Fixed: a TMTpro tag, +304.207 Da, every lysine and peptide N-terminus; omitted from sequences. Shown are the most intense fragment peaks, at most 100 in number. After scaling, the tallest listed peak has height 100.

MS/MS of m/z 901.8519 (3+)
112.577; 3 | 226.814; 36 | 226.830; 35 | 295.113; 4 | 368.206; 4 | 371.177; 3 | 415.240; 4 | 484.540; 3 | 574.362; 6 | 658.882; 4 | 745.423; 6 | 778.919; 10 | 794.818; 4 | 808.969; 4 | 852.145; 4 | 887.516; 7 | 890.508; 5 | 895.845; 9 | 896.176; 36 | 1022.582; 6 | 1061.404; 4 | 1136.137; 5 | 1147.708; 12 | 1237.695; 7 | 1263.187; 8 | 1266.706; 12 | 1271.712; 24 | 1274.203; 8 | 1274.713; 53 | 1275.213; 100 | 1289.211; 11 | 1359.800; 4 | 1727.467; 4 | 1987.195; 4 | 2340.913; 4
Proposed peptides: {"QNLAQVERTPDQVKEIAR": "90%"}
Formula: C104[13C]14H201N31[15N]4O36
Mass error: +0.5 ppm
Matched intensity: 20%
Backbone bonds with an ion: 5 of 17
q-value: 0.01
Measured neutral mass: 2702.534 Da
Stretches of unproven order: N2-L3, A4-E7, R8-T9, P10-D11, Q12-R18
Ion assignments:
* 574.36 = y7 2+
* 778.92 = b11 2+
* 808.97 = y11 2+
* 895.85 = parent-H2O 3+
* 896.18 = parent-NH3 3+
* 1022.58 = y15 2+
* 1136.14 = y17 2+
* 1147.71 = y7
* 1359.80 = y9

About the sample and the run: For digestion, trypsin was used. Recorded on Orbitrap Fusion Lumos.